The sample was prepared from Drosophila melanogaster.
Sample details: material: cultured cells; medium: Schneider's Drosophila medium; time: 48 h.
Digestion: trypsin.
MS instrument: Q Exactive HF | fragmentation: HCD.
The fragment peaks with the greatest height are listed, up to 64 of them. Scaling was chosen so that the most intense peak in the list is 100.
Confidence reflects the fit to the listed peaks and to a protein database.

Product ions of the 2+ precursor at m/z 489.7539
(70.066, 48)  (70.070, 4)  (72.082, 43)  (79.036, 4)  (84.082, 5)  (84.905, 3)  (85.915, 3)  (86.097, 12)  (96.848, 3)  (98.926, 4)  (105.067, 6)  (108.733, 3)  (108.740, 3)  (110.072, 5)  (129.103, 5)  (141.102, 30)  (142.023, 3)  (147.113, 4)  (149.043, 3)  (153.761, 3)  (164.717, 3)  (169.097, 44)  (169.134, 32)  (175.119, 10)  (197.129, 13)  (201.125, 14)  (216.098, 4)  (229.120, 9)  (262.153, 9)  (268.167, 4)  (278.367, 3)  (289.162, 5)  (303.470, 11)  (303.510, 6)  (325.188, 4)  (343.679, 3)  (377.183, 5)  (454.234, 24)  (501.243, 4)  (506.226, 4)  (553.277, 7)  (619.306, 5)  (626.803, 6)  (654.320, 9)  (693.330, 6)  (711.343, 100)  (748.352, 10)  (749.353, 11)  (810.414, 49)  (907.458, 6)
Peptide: APVGTNYTR
Estimated confidence: secure, 99%
Alternatives: none
Modifications: none | Calculated monoisotopic mass: 977.4930 Da | Precursor error: +0.2 ppm | Bond coverage: 6 of 8 | Protein: Drebrin-like protein (Abp1, Q9VU84) | Protein positions: 153-161 | Observed mass: 977.493 Da
Peak assignments: 711.343: y6; 810.414: y7; 70.066: imm. P; 169.097: b2; 72.082: imm. V; 169.134: internal-PV-CO; 141.102: a2; 454.234: y8^2+; 197.129: internal-PV; 175.119: y1; 654.320: y5; 553.277: y4; 907.458: y8; 693.330: y6-H2O; 325.188: b4; 268.167: b3; 216.098: internal-TN